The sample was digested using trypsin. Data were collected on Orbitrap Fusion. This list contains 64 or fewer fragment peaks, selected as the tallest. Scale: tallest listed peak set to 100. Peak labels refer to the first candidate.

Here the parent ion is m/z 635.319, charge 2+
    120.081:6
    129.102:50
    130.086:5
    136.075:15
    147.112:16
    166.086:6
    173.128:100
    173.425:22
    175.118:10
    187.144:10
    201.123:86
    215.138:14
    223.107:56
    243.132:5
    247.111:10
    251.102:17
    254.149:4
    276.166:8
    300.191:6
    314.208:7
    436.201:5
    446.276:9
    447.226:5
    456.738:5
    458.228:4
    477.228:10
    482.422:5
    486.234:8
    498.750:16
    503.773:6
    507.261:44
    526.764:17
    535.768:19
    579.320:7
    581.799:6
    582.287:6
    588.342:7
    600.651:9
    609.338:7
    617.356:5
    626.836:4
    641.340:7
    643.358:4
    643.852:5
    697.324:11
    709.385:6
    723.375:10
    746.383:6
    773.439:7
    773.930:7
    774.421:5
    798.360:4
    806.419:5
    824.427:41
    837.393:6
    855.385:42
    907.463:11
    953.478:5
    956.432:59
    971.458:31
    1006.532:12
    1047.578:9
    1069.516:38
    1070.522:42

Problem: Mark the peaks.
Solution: immonium F at 120.081 | y1-H2O at 129.102 | y1-NH3 at 130.086 | y1 at 147.112 | a2 at 173.128 | b2 at 201.123 | b3 at 314.208 | y4 at 436.201 | y7 at 798.360 | y8 at 855.385 | y9 at 956.432 | y10 at 1069.516 | y10 M+1 at 1070.522

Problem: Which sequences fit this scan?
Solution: TVITGTFNDSSK - 0.99

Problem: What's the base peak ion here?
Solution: Ion: a2. m/z: 173.128. Corresponds to the first 2 residues (TV), charge 1+, minus CO.